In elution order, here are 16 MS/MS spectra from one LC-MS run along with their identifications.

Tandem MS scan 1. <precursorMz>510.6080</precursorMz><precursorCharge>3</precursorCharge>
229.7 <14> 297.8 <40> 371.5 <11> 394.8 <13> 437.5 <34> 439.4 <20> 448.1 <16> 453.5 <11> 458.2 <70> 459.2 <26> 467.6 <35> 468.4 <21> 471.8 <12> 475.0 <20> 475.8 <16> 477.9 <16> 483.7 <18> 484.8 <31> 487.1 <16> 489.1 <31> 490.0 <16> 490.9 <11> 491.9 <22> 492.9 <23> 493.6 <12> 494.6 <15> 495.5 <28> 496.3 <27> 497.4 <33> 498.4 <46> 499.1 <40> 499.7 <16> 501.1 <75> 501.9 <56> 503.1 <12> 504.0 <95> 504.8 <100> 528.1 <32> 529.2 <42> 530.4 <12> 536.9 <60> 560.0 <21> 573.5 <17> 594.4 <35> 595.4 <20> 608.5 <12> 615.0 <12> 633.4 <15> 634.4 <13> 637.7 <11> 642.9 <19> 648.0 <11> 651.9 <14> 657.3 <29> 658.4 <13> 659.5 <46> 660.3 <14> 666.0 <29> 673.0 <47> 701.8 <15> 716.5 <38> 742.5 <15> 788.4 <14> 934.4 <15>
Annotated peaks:
  394.8 y7^2+
  437.5 b8^2+
  458.2 y4
  459.2 y4 isotope
  501.1 b9^2+
  504.8 precursor-H2O^3+
  529.2 y5
  530.4 y5 isotope
  536.9 b10^2+
  560.0 y10^2+
  642.9 b12^2+ or y12-H2O^2+
  651.9 y12^2+
  657.3 y6
  658.4 y6 isotope
  742.5 b7
  788.4 y7
Assignment: KVLATTQMQAPDAR (0.99)
Matched intensity: 33%; Backbone bonds with an ion: 6 of 13

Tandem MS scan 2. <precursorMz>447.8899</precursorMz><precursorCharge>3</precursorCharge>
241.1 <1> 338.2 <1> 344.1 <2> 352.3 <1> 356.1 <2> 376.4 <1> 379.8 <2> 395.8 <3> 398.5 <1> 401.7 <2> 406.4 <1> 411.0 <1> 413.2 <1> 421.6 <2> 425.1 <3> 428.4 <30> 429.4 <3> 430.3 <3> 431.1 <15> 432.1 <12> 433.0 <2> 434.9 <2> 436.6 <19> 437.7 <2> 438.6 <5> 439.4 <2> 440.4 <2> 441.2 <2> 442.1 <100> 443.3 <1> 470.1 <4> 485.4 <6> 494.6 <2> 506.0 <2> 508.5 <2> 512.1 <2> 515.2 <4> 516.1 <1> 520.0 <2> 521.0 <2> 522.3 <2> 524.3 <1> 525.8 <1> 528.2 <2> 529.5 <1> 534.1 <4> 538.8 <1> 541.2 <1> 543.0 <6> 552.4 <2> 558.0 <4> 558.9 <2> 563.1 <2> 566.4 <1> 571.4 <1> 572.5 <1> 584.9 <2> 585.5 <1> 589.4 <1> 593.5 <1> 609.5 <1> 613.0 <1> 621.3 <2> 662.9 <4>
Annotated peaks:
  428.4 y7^2+
  442.1 precursor-H2O^3+
  470.1 b4-NH3
  485.4 y8^2+
  543.0 y9^2+
Assignment: QEDNPHVALYR (0.99)
Matched intensity: 49%; Backbone bonds with an ion: 3 of 10; From protein: Hypoxia up-regulated protein 1 (HYOU1, A0A9L0R567)

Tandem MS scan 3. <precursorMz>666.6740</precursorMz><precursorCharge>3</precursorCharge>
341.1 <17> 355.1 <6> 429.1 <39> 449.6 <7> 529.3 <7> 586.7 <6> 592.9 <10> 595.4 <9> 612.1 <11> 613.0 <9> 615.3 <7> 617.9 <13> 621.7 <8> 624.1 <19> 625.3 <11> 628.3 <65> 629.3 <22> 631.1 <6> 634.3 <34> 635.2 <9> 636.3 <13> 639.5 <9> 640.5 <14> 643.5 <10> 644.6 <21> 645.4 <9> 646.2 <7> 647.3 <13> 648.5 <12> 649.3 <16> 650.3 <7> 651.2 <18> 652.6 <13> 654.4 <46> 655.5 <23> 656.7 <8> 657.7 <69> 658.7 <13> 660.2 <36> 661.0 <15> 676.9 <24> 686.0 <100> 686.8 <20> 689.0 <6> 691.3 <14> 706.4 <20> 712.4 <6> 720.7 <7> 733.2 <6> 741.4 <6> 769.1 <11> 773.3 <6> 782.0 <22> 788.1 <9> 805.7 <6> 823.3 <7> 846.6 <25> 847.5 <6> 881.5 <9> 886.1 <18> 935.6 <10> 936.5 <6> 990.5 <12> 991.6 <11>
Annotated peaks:
  612.1 b10^2+
  628.3 b5
  660.2 b11^2+
  686.0 y11^2+
  741.4 b6
  782.0 b13^2+
  846.6 b14^2+
  886.1 y14^2+
Assignment: NLREDIRPEVPKDEC[+57.0215]K (0.99)
Matched intensity: 27%; Backbone bonds with an ion: 7 of 15

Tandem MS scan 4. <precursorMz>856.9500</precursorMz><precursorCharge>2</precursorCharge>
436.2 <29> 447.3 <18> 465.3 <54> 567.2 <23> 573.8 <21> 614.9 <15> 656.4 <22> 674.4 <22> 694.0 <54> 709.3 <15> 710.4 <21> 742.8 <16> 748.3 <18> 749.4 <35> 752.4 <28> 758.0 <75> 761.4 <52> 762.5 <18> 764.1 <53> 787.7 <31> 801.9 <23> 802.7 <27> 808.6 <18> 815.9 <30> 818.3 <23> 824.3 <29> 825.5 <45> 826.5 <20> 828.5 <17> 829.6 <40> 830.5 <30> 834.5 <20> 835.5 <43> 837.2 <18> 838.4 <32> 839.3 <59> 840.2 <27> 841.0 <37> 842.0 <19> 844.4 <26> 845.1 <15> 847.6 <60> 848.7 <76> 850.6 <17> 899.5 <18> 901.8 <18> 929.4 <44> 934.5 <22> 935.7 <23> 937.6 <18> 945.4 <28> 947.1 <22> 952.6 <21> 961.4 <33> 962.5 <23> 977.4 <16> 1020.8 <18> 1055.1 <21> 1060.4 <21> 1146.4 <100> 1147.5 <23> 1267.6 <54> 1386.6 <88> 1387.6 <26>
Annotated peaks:
  674.4 y6
  694.0 y13^2+
  752.4 b7
  758.0 y14^2+
  761.4 y7
  762.5 y7 isotope
  835.5 b8-H2O
  847.6 precursor-H2O^2+
  934.5 b9-H2O
  952.6 b9
  961.4 y9
  962.5 y9 isotope
  1060.4 y10
  1386.6 y13
  1387.6 y13 isotope
Assignment: VVQPTQVTVSGNVDNR (0.90)
Matched intensity: 29%; Backbone bonds with an ion: 6 of 15; From protein: Low-density lipoprotein receptor-related protein 2 (LRP2, F6ZGI6)

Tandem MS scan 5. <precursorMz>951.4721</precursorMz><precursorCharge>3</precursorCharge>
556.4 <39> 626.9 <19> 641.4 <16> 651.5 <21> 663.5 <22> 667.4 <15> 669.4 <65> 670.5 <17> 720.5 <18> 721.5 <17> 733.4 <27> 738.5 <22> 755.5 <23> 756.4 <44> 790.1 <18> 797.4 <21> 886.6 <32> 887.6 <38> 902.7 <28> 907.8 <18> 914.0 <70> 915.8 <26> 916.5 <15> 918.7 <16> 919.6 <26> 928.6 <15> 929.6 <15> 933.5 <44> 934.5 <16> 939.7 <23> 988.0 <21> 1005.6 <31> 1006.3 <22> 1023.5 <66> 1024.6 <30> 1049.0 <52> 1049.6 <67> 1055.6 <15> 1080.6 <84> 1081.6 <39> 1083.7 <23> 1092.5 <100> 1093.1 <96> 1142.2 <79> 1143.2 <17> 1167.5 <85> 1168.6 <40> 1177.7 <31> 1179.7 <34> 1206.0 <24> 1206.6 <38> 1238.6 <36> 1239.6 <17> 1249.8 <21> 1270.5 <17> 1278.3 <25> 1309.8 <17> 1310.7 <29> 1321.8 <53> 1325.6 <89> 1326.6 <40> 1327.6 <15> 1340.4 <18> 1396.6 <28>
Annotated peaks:
  556.4 y6
  641.4 a8
  651.5 b8-H2O
  663.5 y14^2+
  667.4 y22^3+ or y7-NH3
  669.4 b8
  670.5 b8 isotope
  738.5 b9-H2O
  756.4 b9
  797.4 y8
  914.0 y31^3+
  915.8 b22^2+
  1023.5 y10
  1024.6 y10 isotope
  1049.0 y23^2+
  1055.6 b12
  1080.6 y11
  1081.6 y11 isotope
  1083.7 y24-H2O^2+
  1092.5 y24^2+
  1142.2 y25^2+
  1167.5 y12
  1168.6 y12 isotope
  1177.7 y26^2+ or b27^2+
  1206.0 y27^2+
  1238.6 y13
  1239.6 y13 isotope
  1249.8 y28^2+
  1270.5 b15
  1278.3 y29^2+
  1321.8 y30^2+
  1325.6 y14
  1326.6 y14 isotope
Assignment: LPSGSGAVSPTTGSAGSISASGPELQGAGHSK (0.99)
Matched intensity: 61%; Backbone bonds with an ion: 17 of 31; From protein: AHNAK nucleoprotein (AHNAK, A0A3Q2HJF2)

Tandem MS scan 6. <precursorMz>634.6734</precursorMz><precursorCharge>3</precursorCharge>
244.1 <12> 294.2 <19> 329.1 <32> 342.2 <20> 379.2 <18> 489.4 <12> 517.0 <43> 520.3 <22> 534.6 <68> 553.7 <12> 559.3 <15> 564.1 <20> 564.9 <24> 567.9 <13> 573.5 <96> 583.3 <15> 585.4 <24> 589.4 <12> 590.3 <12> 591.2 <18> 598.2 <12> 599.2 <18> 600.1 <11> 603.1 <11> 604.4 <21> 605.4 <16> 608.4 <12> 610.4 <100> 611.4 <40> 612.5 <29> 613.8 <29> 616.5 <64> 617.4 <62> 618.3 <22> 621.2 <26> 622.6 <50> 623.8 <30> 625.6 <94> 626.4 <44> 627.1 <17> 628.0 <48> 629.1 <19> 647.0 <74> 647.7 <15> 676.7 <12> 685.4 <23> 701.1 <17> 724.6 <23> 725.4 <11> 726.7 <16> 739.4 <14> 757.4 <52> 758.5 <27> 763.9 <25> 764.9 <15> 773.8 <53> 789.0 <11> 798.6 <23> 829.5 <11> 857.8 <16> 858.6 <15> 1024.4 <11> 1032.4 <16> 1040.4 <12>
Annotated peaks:
  244.1 y2
  379.2 y7^2+
  517.0 b10^2+
  573.5 b11^2+
  610.4 y6
  611.4 y6 isotope
  647.0 b12^2+
  739.4 y7-H2O
  757.4 y7
  758.5 y7 isotope
  773.8 y14^2+
  1032.4 b10
Assignment: GTVVM[+15.9949]KDGEVIFPAPTPK (0.90)
Matched intensity: 31%; Backbone bonds with an ion: 5 of 17; From protein: NAD(P) transhydrogenase, mitochondrial (NNT, A0A3Q2HMT7)

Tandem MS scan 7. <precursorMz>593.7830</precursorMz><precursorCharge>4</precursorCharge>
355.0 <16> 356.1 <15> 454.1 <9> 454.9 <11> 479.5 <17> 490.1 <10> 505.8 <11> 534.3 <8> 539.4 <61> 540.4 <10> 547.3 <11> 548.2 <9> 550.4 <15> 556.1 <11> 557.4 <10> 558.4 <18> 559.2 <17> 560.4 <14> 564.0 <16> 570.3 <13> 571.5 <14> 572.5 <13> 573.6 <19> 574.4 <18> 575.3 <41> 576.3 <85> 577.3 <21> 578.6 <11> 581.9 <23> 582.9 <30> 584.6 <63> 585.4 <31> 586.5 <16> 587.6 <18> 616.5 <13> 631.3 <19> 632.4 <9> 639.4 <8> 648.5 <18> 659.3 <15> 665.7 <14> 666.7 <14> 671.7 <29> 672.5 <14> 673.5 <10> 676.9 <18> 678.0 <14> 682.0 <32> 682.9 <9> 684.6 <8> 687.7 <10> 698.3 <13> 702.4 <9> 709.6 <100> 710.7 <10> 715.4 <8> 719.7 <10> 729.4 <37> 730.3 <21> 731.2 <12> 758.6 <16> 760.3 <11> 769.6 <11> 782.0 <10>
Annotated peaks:
  539.4 y9^2+
  631.3 y11^2+
  648.5 b12^2+
  676.9 b13^2+ or y18^3+
  682.0 y12^2+
  782.0 y14^2+
Assignment: ALC[+57.0215]NHDVTVTAIGIGDM[+15.9949]FHER (0.90)
Matched intensity: 13%; Backbone bonds with an ion: 4 of 20; From protein: Collagen alpha-2(VI) chain (COL6A2, A0A9L0T114)

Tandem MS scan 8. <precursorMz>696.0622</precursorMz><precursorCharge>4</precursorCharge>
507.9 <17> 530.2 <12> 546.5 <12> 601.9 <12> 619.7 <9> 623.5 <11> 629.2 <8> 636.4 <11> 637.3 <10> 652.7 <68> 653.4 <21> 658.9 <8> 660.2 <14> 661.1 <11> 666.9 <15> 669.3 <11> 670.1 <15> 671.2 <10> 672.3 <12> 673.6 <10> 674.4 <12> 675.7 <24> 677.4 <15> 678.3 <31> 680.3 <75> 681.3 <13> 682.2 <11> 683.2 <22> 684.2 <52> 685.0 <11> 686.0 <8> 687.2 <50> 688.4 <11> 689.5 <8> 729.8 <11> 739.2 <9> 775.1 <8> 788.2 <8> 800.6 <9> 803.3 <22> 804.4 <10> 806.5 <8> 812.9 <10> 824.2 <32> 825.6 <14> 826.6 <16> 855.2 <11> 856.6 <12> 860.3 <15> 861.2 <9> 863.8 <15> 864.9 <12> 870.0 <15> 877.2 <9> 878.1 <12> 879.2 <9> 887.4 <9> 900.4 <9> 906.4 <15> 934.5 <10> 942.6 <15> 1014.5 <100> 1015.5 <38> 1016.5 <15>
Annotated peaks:
  672.3 b12^2+
  729.8 b13^2+
  803.3 b14^2+
  812.9 y14^2+
  824.2 y21^3+
  900.4 b8
Assignment: SSHFEQAIKEGEDM[+15.9949]ITEEHFGSEK (0.99)
Matched intensity: 9%; Backbone bonds with an ion: 6 of 23; From protein: Spectrin beta chain (SPTBN1, F6UM00)

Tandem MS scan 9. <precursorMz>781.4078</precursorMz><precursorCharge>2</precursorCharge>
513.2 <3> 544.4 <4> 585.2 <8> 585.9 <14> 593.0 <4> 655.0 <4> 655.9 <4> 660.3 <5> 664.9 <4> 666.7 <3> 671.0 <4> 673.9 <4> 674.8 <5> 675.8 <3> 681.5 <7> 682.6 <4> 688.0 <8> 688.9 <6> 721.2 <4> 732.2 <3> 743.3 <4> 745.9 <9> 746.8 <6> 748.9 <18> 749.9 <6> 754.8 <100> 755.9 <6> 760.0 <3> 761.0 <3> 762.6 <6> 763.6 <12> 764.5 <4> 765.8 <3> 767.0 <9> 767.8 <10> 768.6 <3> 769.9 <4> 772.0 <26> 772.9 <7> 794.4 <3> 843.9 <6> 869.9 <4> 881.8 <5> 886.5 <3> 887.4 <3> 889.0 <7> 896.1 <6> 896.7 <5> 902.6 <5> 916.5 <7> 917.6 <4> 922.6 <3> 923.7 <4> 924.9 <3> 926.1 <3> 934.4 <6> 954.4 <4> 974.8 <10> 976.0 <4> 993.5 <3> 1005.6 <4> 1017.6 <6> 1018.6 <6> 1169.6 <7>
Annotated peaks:
  544.4 y5
  681.5 y6
  794.4 y7
  922.6 y8
  993.5 y9
Assignment: [-17.0265]-QQSELAQLHANLAR (0.90)
Matched intensity: 4%; Backbone bonds with an ion: 5 of 13; From protein: Nuclear mitotic apparatus protein 1 (NUMA1, A0A9L0S6T0)

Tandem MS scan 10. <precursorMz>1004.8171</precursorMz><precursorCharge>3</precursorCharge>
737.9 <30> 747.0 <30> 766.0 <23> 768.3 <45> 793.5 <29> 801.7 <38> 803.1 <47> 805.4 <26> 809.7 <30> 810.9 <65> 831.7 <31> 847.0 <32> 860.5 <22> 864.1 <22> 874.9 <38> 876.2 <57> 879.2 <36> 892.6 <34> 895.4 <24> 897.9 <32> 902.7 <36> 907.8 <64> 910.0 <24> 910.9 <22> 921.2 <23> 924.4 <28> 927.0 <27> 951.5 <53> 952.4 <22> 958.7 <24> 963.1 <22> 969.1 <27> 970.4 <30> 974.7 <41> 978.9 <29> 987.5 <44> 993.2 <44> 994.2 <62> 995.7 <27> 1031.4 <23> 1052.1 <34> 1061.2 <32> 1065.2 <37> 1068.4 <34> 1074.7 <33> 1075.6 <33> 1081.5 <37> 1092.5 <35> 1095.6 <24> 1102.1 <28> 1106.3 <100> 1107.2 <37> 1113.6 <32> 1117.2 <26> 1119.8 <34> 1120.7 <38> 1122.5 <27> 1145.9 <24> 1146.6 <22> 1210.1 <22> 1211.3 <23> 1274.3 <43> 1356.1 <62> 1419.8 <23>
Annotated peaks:
  768.3 b15^2+
  793.5 y6
  951.5 y8
  952.4 y8 isotope
  974.7 b20^2+
  1031.4 b21^2+
  1210.1 b25^2+
  1274.3 b26^2+
  1356.1 b27^2+
  1419.8 b28^2+
Assignment: [-17.0265]-QGGQAGPLQKEELQSGVDAANSAAQQYQR (0.90)
Matched intensity: 16%; Backbone bonds with an ion: 8 of 28; From protein: Ras GTPase-activating-like protein IQGAP1 (IQGAP1, A0A3Q2HXB2)

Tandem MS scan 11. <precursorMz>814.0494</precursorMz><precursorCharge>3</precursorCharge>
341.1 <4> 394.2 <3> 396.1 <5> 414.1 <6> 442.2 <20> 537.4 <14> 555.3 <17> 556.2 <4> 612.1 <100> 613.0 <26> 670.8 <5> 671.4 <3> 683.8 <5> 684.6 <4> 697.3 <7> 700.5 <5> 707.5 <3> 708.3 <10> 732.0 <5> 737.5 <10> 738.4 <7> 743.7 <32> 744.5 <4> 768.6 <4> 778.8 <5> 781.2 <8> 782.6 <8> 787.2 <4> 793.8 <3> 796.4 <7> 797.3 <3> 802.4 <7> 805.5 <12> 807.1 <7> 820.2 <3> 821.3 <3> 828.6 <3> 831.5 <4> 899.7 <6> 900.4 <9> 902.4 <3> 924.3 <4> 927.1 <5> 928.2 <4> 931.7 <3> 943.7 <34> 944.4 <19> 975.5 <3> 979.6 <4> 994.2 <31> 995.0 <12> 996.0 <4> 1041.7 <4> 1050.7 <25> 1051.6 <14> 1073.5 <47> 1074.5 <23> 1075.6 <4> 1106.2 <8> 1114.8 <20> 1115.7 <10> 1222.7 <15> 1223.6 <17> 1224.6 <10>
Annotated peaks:
  341.1 b3
  537.4 b5-H2O
  555.3 b5
  556.2 b5 isotope
  737.5 y19-H2O^3+
  743.7 y19^3+
  807.1 y14^2+
  828.6 b7
  943.7 y16^2+ or b8
  994.2 y17^2+
  1050.7 y18^2+
  1073.5 b19^2+
  1114.8 y19^2+
Assignment: VLQLTSWDEDAWASKDTEAM[+15.9949]K (0.99)
Matched intensity: 34%; Backbone bonds with an ion: 6 of 20; From protein: Vinculin (VCL, A0A9L0RX02)

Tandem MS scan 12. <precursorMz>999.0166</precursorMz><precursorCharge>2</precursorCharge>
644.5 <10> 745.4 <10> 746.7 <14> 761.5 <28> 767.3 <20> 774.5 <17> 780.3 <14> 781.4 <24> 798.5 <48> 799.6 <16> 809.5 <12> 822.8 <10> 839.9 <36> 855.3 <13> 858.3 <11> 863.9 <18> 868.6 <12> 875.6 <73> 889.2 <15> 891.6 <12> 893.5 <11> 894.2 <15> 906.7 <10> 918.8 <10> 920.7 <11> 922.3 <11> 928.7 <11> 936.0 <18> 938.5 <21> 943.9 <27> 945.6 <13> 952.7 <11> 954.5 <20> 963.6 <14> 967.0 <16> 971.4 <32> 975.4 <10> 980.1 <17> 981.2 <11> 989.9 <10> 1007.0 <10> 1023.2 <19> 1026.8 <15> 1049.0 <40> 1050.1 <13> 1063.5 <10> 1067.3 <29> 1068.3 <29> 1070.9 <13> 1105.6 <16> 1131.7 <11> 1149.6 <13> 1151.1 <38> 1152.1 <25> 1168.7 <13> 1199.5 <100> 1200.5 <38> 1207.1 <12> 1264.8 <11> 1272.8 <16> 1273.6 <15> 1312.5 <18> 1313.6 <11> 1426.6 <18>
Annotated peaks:
  745.4 y7
  780.3 b7-H2O
  781.4 b7-NH3
  798.5 b7
  799.6 b7 isotope
  875.6 y16^2+
  989.9 precursor-H2O^2+
  1199.5 y11
  1200.5 y11 isotope
  1312.5 y12
  1313.6 y12 isotope
  1426.6 y13
Assignment: SC[+57.0215]PILNIPEEVTPVATEK (0.90)
Matched intensity: 31%; Backbone bonds with an ion: 5 of 17; From protein: Carboxylic ester hydrolase (LOC100050992, A0A3Q2HQV6)

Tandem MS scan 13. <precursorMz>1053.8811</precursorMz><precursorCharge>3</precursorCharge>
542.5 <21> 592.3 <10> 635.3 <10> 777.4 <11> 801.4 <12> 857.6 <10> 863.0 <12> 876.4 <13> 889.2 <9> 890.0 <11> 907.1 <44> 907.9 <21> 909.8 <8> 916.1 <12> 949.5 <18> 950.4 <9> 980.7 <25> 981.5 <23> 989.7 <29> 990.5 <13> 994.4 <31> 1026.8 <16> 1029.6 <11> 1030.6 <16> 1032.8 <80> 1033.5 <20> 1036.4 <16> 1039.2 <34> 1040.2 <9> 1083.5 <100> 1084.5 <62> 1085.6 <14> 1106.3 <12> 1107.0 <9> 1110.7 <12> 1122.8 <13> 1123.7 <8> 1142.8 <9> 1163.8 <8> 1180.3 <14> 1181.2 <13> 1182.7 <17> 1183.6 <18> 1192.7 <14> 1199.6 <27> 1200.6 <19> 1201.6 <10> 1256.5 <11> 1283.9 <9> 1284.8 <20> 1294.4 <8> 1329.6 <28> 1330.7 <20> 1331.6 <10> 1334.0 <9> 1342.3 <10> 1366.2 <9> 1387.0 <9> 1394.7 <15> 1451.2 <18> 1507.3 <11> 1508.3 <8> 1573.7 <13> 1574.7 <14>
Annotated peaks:
  542.5 y10^2+
  777.4 b7
  907.1 b18-H2O^2+
  916.1 b18^2+
  949.5 b9
  950.4 b9 isotope
  989.7 b19^2+
  1039.2 b20^2+
  1083.5 y10
  1084.5 y10 isotope
  1106.3 y21^2+
  1163.8 y22^2+
  1182.7 y11
  1256.5 y24^2+
  1329.6 y12
  1330.7 y12 isotope
  1342.3 y26^2+
  1507.3 b29^2+
  1573.7 b15
  1574.7 b15 isotope
Assignment: VTYLTAQGDPAEEVVGTVM[+15.9949]VPGSQNNLLLK (0.90)
Matched intensity: 42%; Backbone bonds with an ion: 10 of 29; From protein: Collagen alpha-1(XIV) chain (COL14A1, A0A9L0RD15)

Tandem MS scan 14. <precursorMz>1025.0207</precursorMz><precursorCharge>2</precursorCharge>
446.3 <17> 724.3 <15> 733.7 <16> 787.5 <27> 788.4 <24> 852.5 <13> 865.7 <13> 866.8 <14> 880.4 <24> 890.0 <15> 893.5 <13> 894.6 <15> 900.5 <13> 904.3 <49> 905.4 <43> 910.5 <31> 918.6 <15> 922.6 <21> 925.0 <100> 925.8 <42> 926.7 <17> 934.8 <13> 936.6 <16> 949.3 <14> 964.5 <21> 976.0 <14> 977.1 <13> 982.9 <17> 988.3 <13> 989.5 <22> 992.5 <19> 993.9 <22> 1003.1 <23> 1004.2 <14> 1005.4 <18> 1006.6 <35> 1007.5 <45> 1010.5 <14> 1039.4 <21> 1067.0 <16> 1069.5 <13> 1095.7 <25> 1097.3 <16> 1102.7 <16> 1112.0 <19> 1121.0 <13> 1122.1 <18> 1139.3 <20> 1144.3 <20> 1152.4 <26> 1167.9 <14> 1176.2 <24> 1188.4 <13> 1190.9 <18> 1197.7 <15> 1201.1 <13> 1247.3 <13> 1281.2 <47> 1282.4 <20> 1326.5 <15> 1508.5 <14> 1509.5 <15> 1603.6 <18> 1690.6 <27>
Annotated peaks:
  852.5 b8
  865.7 y7
  904.3 y8-H2O
  910.5 y15^2+
  922.6 y8
  989.5 y17^2+
  1069.5 y9
  1197.7 y10
  1326.5 y11
Assignment: AGTFQAFEQFGQQLLAHR (0.90)
Matched intensity: 14%; Backbone bonds with an ion: 7 of 17; From protein: Spectrin alpha chain, non-erythrocytic 1 (SPTAN1, A0A3Q2LB26)

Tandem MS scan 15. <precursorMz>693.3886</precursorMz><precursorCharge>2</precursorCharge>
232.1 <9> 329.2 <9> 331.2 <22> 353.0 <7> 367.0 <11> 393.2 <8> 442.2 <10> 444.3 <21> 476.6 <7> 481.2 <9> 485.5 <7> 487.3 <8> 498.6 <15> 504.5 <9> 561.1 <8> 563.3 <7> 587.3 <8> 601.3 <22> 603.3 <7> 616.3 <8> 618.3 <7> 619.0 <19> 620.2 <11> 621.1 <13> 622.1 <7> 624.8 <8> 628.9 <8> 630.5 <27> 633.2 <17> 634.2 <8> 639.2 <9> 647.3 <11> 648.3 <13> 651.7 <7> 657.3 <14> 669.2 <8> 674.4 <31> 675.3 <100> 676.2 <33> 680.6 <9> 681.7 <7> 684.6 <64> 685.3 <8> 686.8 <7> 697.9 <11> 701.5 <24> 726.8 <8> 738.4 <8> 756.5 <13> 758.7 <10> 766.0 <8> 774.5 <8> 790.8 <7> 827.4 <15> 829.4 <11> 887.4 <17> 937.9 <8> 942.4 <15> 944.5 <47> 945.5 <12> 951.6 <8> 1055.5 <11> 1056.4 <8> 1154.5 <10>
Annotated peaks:
  232.1 y2
  329.2 b4
  331.2 y3
  442.2 b5
  444.3 y4
  481.2 b6-H2O
  601.3 y11^2+
  630.5 y5
  684.6 precursor-H2O^2+
  701.5 y6
  738.4 b8-H2O
  756.5 b8
  887.4 y7
  942.4 b9
  944.5 y8
  945.5 y8 isotope
  1055.5 b10
  1056.4 b10 isotope
  1154.5 b11
Assignment: IASGLGWAWIVGR (0.99)
Matched intensity: 39%; Backbone bonds with an ion: 9 of 12; From protein: Glutathione S-transferase 3, mitochondrial (MGST3, F6Z037)

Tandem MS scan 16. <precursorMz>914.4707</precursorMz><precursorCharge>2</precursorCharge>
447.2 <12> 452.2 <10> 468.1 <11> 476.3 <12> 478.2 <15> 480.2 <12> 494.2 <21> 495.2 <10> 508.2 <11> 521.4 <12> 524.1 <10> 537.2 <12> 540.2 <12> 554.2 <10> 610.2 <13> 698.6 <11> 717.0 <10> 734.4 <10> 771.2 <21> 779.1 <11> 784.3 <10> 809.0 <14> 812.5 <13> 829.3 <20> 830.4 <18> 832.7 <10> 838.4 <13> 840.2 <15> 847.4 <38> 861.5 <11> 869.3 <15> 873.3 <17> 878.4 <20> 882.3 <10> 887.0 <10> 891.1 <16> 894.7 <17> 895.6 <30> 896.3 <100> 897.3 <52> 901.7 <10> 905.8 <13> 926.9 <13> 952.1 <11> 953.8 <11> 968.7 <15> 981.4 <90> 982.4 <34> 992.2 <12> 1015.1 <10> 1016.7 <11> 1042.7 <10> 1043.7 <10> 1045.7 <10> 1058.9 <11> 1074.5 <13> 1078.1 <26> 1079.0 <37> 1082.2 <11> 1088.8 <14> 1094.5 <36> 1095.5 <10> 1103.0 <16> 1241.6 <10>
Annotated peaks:
  468.1 b5-H2O
  537.2 y4
  734.4 b7
  771.2 y6
  829.3 b8-H2O
  847.4 b8
  981.4 y8
  982.4 y8 isotope
  1094.5 y9
  1095.5 y9 isotope
  1241.6 y10
Assignment: GDVTLTFLPLSFWGM[+15.9949]K (0.90)
Matched intensity: 26%; Backbone bonds with an ion: 5 of 15; From protein: CD109 antigen (CD109, A0A3Q2H3X2)

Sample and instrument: This one is from Equus caballus. Proteolysis was carried out with trypsin. For these measurements the instrument was Orbitrap Fusion. MS2 resolution: low (0.5 m/z tolerance).